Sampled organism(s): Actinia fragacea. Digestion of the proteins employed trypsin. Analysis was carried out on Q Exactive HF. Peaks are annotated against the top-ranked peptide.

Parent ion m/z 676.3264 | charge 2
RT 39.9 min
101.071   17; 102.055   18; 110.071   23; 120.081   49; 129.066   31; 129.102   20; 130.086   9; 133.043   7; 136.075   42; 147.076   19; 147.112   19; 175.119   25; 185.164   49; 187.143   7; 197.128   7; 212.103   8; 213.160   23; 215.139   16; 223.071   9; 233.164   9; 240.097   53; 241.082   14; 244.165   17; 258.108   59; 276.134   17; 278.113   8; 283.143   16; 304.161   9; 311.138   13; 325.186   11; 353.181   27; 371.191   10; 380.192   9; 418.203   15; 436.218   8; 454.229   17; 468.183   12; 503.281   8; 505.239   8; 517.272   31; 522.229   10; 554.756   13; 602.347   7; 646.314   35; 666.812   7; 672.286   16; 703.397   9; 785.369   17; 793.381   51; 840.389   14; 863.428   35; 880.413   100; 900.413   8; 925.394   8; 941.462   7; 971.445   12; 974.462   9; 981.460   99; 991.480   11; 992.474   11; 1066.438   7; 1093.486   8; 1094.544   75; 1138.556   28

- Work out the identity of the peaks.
  175.119 = y1, 304.161 = y2, 418.203 = y3, 517.272 = y4, 646.314 = y5, 793.381 = y6, 880.413 = y7, 981.460 = y8, 1094.544 = y9, 258.108 = b2, 371.191 = b3, 240.097 = b2-H2O, 241.082 = b2-NH3, 353.181 = b3-H2O, 454.229 = b4-H2O, 102.055 = a1, 187.143 = internal-LT-CO, 197.128 = internal-LT-H2O, 215.139 = internal-LT, 101.071 = immonium Q, 120.081 = immonium F

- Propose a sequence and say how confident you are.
  1) EQLTSFEVNER (confidence 99%)